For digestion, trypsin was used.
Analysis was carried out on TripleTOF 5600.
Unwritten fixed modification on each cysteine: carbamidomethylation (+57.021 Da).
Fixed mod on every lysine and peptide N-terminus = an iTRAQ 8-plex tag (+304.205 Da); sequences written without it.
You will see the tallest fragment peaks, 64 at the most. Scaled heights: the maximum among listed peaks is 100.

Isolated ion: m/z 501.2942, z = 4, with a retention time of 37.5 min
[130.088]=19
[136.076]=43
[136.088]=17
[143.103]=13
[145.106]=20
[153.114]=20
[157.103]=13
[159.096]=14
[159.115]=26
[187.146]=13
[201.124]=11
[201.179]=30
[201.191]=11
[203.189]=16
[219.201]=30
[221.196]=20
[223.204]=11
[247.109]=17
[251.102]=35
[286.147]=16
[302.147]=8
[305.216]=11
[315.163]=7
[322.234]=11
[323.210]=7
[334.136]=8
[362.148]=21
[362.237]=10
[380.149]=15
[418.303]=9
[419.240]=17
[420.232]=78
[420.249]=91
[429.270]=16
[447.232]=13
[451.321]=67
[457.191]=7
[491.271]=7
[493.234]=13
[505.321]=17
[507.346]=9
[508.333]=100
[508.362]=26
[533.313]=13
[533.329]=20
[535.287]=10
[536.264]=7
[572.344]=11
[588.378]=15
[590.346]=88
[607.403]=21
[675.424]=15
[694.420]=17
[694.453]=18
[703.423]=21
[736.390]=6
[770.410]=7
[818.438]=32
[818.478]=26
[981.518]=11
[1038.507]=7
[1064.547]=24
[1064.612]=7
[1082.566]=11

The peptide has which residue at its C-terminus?
That is lysine (K).

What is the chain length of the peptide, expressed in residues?
Number of residues: 13.

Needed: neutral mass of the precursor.
Take the m/z, subtract 1.00728, multiply what remains by 4, and you get 2001.148 Da.

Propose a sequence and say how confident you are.
DLGLDYTIISVGK (0.99)

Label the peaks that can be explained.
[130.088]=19 [?]
[136.076]=43 [imm. Y]
[136.088]=17 [?]
[143.103]=13 [?]
[145.106]=20 [?]
[153.114]=20 [?]
[157.103]=13 [?]
[159.096]=14 [?]
[159.115]=26 [?]
[187.146]=13 [?]
[201.124]=11 [?]
[201.179]=30 [?]
[201.191]=11 [?]
[203.189]=16 [?]
[219.201]=30 [?]
[221.196]=20 [?]
[223.204]=11 [?]
[247.109]=17 [?]
[251.102]=35 [?]
[286.147]=16 [?]
[302.147]=8 [?]
[305.216]=11 [?]
[315.163]=7 [?]
[322.234]=11 [?]
[323.210]=7 [?]
[334.136]=8 [?]
[362.148]=21 [?]
[362.237]=10 [?]
[380.149]=15 [?]
[418.303]=9 [?]
[419.240]=17 [?]
[420.232]=78 [b1]
[420.249]=91 [?]
[429.270]=16 [?]
[447.232]=13 [?]
[451.321]=67 [y1]
[457.191]=7 [?]
[491.271]=7 [?]
[493.234]=13 [?]
[505.321]=17 [a2]
[507.346]=9 [?]
[508.333]=100 [y2]
[508.362]=26 [?]
[533.313]=13 [?]
[533.329]=20 [b2]
[535.287]=10 [?]
[536.264]=7 [?]
[572.344]=11 [b3-H2O]
[588.378]=15 [?]
[590.346]=88 [b3]
[607.403]=21 [y3]
[675.424]=15 [?]
[694.420]=17 [?]
[694.453]=18 [y4]
[703.423]=21 [b4]
[736.390]=6 [?]
[770.410]=7 [?]
[818.438]=32 [?]
[818.478]=26 [?]
[981.518]=11 [b6]
[1038.507]=7 [?]
[1064.547]=24 [b7-H2O]
[1064.612]=7 [?]
[1082.566]=11 [b7]

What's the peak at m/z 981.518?
m/z 981.518 is due to b6, that is, the first 6 residues (DLGLDY), charge 1+.

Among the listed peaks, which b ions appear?
b1, b2, b3, b4, b6 and b7.

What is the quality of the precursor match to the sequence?
Calculated m/z: 501.2975; error: -6.5 ppm.